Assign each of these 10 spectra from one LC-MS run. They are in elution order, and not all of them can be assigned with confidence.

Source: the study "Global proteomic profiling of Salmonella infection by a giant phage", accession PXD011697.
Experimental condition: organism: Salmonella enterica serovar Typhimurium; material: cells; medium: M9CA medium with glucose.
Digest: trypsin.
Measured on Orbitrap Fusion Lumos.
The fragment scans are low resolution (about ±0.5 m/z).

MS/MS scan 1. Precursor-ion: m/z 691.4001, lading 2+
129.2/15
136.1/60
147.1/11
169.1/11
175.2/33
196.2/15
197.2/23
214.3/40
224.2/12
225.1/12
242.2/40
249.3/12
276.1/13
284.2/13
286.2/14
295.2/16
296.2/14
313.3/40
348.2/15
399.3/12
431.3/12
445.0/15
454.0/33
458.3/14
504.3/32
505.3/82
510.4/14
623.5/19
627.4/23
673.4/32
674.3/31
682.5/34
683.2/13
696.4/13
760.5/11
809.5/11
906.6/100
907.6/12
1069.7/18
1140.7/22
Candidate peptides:
- QLAYPINK(+57.02)LHK (likely)
Measured neutral mass: 1380.786 Da
Explained peaks:
129.2/15 y1-18
136.1/60 Imm-Y
147.1/11 y1
169.1/11 ?
175.2/33 ?
196.2/15 ?
197.2/23 ?
214.3/40 a2
224.2/12 b2-18
225.1/12 ?
242.2/40 b2
249.3/12 ?
276.1/13 ?
284.2/13 y2
286.2/14 ?
295.2/16 b3-18
296.2/14 ?
313.3/40 b3
348.2/15 ?
399.3/12 ?
431.3/12 ?
445.0/15 ?
454.0/33 y7^2
458.3/14 b4-18
504.3/32 ?
505.3/82 ?
510.4/14 ?
623.5/19 ?
627.4/23 y10^2
673.4/32 ?
674.3/31 ?
682.5/34 precursor-18^2
683.2/13 ?
696.4/13 y5
760.5/11 ?
809.5/11 y6
906.6/100 y7
907.6/12 y7 iso1
1069.7/18 y8
1140.7/22 y9

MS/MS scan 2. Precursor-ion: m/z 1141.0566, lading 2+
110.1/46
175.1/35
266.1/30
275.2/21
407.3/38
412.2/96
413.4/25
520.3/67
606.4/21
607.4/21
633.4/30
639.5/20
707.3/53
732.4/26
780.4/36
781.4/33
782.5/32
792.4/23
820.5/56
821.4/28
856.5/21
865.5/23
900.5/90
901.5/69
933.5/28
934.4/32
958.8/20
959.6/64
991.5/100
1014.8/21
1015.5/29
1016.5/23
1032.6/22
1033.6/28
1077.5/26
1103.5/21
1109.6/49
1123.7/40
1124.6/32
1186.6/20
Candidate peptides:
- TAQPGDHILVM(+15.99)SN(+0.98)GGFGGIHQK (likely)
Measured neutral mass: 2280.099 Da
Explained peaks:
110.1/46 Imm-H
175.1/35 ?
266.1/30 ?
275.2/21 y2
407.3/38 ?
412.2/96 y3
413.4/25 y3 iso1
520.3/67 ?
606.4/21 ?
607.4/21 ?
633.4/30 ?
639.5/20 y6
707.3/53 b7
732.4/26 ?
780.4/36 ?
781.4/33 ?
782.5/32 ?
792.4/23 a8
820.5/56 b8
821.4/28 b8 iso1
856.5/21 y16^2
865.5/23 ?
900.5/90 y9
901.5/69 ?
933.5/28 b9
934.4/32 ?
958.8/20 ?
959.6/64 ?
991.5/100 ?
1014.8/21 ?
1015.5/29 y10 or b10-17
1016.5/23 ?
1032.6/22 b10
1033.6/28 ?
1077.5/26 ?
1103.5/21 ?
1109.6/49 ?
1123.7/40 ?
1124.6/32 ?
1186.6/20 ?

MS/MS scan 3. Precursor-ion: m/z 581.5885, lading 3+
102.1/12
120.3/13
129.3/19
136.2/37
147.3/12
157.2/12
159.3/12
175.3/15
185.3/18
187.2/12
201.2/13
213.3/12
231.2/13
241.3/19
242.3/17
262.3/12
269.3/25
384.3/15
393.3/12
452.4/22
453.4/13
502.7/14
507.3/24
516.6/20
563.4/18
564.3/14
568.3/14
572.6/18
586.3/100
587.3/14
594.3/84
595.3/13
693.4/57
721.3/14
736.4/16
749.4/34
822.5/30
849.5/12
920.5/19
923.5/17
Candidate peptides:
- (+26.02)-IEDSDYATEVSNMSR (very likely)
Error: -1.6 ppm | Bonds covered: 12 of 14 | Measured neutral mass: 1741.744 Da
Explained peaks:
102.1/12 ?
120.3/13 ?
129.3/19 ?
136.2/37 Imm-Y
147.3/12 ?
157.2/12 y1-18
159.3/12 ?
175.3/15 y1
185.3/18 ?
187.2/12 ?
201.2/13 ?
213.3/12 ?
231.2/13 ?
241.3/19 a2
242.3/17 ?
262.3/12 y2
269.3/25 b2
384.3/15 b3
393.3/12 y3
452.4/22 b8-18^2
453.4/13 ?
502.7/14 ?
507.3/24 y4
516.6/20 ?
563.4/18 ?
564.3/14 ?
568.3/14 b5-18
572.6/18 ?
586.3/100 b5
587.3/14 b5 iso1
594.3/84 y5
595.3/13 y5 iso1
693.4/57 y6
721.3/14 a6
736.4/16 ?
749.4/34 b6
822.5/30 y7
849.5/12 ?
920.5/19 ?
923.5/17 y8

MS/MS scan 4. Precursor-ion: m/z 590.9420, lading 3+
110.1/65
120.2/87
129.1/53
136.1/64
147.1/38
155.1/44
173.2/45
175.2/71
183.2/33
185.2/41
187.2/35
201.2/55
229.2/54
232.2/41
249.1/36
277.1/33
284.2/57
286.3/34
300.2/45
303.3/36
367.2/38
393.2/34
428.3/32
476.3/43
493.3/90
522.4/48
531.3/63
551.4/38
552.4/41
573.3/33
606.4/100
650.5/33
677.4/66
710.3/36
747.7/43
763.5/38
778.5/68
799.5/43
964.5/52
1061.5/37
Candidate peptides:
- GM(+15.99)NDYLPGETAIW(+3.99)QR (likely)
- GM(+15.99)NDYLPGETALW(+3.99)QR (long shot)
The I/L forms fit the peaks equally well.
Measured neutral mass: 1769.804 Da
Explained peaks, taking the likeliest candidate:
110.1/65 ?
120.2/87 ?
129.1/53 ?
136.1/64 Imm-Y
147.1/38 ?
155.1/44 ?
173.2/45 ?
175.2/71 y1
183.2/33 ?
185.2/41 ?
187.2/35 ?
201.2/55 ?
229.2/54 ?
232.2/41 ?
249.1/36 ?
277.1/33 ?
284.2/57 ?
286.3/34 ?
300.2/45 ?
303.3/36 y2
367.2/38 ?
393.2/34 ?
428.3/32 ?
476.3/43 ?
493.3/90 y3
522.4/48 ?
531.3/63 y9^2
551.4/38 ?
552.4/41 ?
573.3/33 ?
606.4/100 y4
650.5/33 ?
677.4/66 y5
710.3/36 b6
747.7/43 ?
763.5/38 ?
778.5/68 y6
799.5/43 ?
964.5/52 y8
1061.5/37 y9

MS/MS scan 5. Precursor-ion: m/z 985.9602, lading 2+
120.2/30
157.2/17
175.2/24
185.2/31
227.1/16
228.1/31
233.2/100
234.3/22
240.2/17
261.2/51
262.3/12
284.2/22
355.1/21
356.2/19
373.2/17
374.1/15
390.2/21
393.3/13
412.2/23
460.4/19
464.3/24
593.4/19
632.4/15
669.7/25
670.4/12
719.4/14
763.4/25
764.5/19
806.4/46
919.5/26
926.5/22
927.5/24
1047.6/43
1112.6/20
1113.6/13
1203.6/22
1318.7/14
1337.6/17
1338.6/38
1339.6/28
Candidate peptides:
- FIEQDPEGQ(+0.98)YGLEAAFR (very likely)
Error: +0.0 ppm | Bonds covered: 10 of 16 | Measured neutral mass: 1969.906 Da
Explained peaks:
120.2/30 ?
157.2/17 y1-18
175.2/24 y1
185.2/31 ?
227.1/16 ?
228.1/31 ?
233.2/100 a2
234.3/22 ?
240.2/17 ?
261.2/51 b2
262.3/12 ?
284.2/22 ?
355.1/21 ?
356.2/19 ?
373.2/17 b3-17
374.1/15 ?
390.2/21 b3
393.3/13 y3
412.2/23 ?
460.4/19 ?
464.3/24 y4
593.4/19 y5
632.4/15 ?
669.7/25 ?
670.4/12 ?
719.4/14 ?
763.4/25 y7
764.5/19 ?
806.4/46 ?
919.5/26 ?
926.5/22 y8
927.5/24 ?
1047.6/43 ?
1112.6/20 y10
1113.6/13 y10 iso1
1203.6/22 ?
1318.7/14 ?
1337.6/17 ?
1338.6/38 y12
1339.6/28 y12 iso1

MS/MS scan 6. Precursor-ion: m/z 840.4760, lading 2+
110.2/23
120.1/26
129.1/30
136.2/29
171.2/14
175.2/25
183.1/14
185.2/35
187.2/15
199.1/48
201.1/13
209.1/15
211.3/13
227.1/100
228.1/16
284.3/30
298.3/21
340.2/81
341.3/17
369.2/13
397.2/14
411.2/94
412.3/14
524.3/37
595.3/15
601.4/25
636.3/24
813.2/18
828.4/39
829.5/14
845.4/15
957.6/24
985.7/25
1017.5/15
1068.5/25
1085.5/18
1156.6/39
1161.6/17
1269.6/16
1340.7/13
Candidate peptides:
- (+42.01)-LAIALAQEGGIGFIHK (very likely)
Error: -1.9 ppm | Bonds covered: 10 of 15 | Measured neutral mass: 1678.937 Da
Explained peaks:
110.2/23 Imm-H
120.1/26 Imm-F
129.1/30 y1-18
136.2/29 ?
171.2/14 ?
175.2/25 ?
183.1/14 ?
185.2/35 ?
187.2/15 ?
199.1/48 a2
201.1/13 ?
209.1/15 b2-18
211.3/13 ?
227.1/100 b2
228.1/16 ?
284.3/30 y2
298.3/21 ?
340.2/81 b3
341.3/17 ?
369.2/13 ?
397.2/14 y3
411.2/94 b4
412.3/14 b4 iso1
524.3/37 b5
595.3/15 b6
601.4/25 y5
636.3/24 ?
813.2/18 ?
828.4/39 y8
829.5/14 y8 iso1
845.4/15 ?
957.6/24 y9
985.7/25 ?
1017.5/15 ?
1068.5/25 y10-17
1085.5/18 y10
1156.6/39 y11
1161.6/17 ?
1269.6/16 y12
1340.7/13 y13

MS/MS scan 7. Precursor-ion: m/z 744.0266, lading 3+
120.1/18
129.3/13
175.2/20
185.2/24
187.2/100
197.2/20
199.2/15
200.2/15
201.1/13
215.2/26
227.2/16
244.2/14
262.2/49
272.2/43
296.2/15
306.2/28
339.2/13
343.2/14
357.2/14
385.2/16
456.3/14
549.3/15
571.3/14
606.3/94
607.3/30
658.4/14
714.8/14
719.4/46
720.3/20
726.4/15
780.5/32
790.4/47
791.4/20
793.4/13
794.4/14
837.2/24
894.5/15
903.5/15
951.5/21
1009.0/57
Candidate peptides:
- GDVLADGPSTDLGELALGQN(+0.98)MR (likely)
- GDVLADGPSTDLGELALGQ(+0.98)NMR (long shot)
The doubt is over which residue is modified.
Measured neutral mass: 2229.058 Da
Explained peaks, taking the likeliest candidate:
120.1/18 ?
129.3/13 ?
175.2/20 y1
185.2/24 ?
187.2/100 ?
197.2/20 ?
199.2/15 ?
200.2/15 ?
201.1/13 ?
215.2/26 ?
227.2/16 ?
244.2/14 a3
262.2/49 ?
272.2/43 b3
296.2/15 ?
306.2/28 y2
339.2/13 ?
343.2/14 ?
357.2/14 a4
385.2/16 b4
456.3/14 b5
549.3/15 y4
571.3/14 b6
606.3/94 y5
607.3/30 y5 iso1
658.4/14 ?
714.8/14 ?
719.4/46 y6
720.3/20 y6 iso1
726.4/15 ?
780.5/32 ?
790.4/47 y7
791.4/20 y7 iso1
793.4/13 ?
794.4/14 b9-18
837.2/24 ?
894.5/15 ?
903.5/15 y8
951.5/21 ?
1009.0/57 ?

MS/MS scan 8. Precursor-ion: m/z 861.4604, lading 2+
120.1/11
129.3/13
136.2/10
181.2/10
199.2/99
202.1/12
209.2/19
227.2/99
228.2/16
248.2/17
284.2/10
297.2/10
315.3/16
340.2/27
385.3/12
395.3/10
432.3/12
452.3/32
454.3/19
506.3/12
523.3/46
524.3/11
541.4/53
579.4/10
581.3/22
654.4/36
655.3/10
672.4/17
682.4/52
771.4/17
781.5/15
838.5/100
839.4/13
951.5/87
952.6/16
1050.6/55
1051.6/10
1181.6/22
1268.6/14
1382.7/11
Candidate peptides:
- (+42.01)-ALLNSMVIGVTEGFTK (very likely)
Error: -0.4 ppm | Bonds covered: 13 of 15 | Measured neutral mass: 1720.906 Da
Explained peaks:
120.1/11 Imm-F
129.3/13 ?
136.2/10 ?
181.2/10 ?
199.2/99 a2
202.1/12 ?
209.2/19 b2-18
227.2/99 b2
228.2/16 ?
248.2/17 y2
284.2/10 ?
297.2/10 ?
315.3/16 ?
340.2/27 b3
385.3/12 ?
395.3/10 y3
432.3/12 ?
452.3/32 y4
454.3/19 b4
506.3/12 ?
523.3/46 b5-18
524.3/11 ?
541.4/53 b5
579.4/10 ?
581.3/22 y5
654.4/36 b6-18
655.3/10 ?
672.4/17 b6
682.4/52 y6
771.4/17 b7
781.5/15 y7
838.5/100 y8
839.4/13 y8 iso1
951.5/87 y9
952.6/16 y9 iso1
1050.6/55 y10
1051.6/10 y10 iso1
1181.6/22 y11
1268.6/14 y12
1382.7/11 y13

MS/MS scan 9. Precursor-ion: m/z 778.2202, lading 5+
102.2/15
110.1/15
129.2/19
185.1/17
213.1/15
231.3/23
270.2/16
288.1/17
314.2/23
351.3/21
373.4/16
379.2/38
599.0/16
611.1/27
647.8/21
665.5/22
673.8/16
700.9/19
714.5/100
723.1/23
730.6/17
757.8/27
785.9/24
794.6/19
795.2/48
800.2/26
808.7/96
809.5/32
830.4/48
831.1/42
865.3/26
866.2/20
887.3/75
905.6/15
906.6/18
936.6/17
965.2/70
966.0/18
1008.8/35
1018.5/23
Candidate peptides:
- GLAHPLKPVVM(+15.99)LGNN(+0.98)GLTEGVLAEIEQALEHHELIK (toss-up)
- GLAHPLKPVVM(+15.99)LGN(+0.98)NGLTEGVLAEIEQALEHHELIK (long shot)
The doubt is over which residue is modified.
Measured neutral mass: 3886.065 Da
Explained peaks, taking the likeliest candidate:
102.2/15 ?
110.1/15 Imm-H
129.2/19 y1-18
185.1/17 ?
213.1/15 ?
231.3/23 ?
270.2/16 ?
288.1/17 ?
314.2/23 ?
351.3/21 a4
373.4/16 y3
379.2/38 b4
599.0/16 ?
611.1/27 ?
647.8/21 ?
665.5/22 b13^2
673.8/16 y11^2
700.9/19 ?
714.5/100 ?
723.1/23 ?
730.6/17 y12^2
757.8/27 ?
785.9/24 ?
794.6/19 ?
795.2/48 y13^2
800.2/26 ?
808.7/96 b16^2
809.5/32 ?
830.4/48 y14^2
831.1/42 ?
865.3/26 b17^2
866.2/20 ?
887.3/75 y15^2
905.6/15 y7
906.6/18 b18-18^2
936.6/17 y16^2
965.2/70 y17^2
966.0/18 ?
1008.8/35 b20^2
1018.5/23 y8

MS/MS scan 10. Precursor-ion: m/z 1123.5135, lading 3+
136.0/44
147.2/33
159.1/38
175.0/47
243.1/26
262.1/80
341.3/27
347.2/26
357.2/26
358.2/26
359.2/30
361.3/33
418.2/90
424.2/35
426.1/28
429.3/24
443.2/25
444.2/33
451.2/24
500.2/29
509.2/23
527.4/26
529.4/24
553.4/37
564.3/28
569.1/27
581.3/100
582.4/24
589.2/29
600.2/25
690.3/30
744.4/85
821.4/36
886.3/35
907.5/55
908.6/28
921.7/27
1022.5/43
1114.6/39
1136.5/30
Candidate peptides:
- YTN(+0.98)GGLTLTPGIGVEWNSENQNDYYYGVSR (likely)
- YTNGGLTLTPGIGVEWNSEN(+0.98)QNDYYYGVSR (long shot)
- YTNGGLTLTPGIGVEWN(+0.98)SENQNDYYYGVSR (long shot)
Measured neutral mass: 3367.519 Da
Explained peaks, taking the likeliest candidate:
136.0/44 Imm-Y
147.2/33 ?
159.1/38 Imm-W
175.0/47 y1
243.1/26 ?
262.1/80 y2
341.3/27 ?
347.2/26 ?
357.2/26 ?
358.2/26 ?
359.2/30 ?
361.3/33 y3
418.2/90 y4
424.2/35 ?
426.1/28 ?
429.3/24 ?
443.2/25 ?
444.2/33 ?
451.2/24 ?
500.2/29 ?
509.2/23 ?
527.4/26 ?
529.4/24 ?
553.4/37 ?
564.3/28 y5-17
569.1/27 ?
581.3/100 y5
582.4/24 y5 iso1
589.2/29 b6-18
600.2/25 ?
690.3/30 b7-18
744.4/85 y6
821.4/36 b8
886.3/35 ?
907.5/55 y7
908.6/28 y7 iso1
921.7/27 ?
1022.5/43 y8
1114.6/39 ?
1136.5/30 y9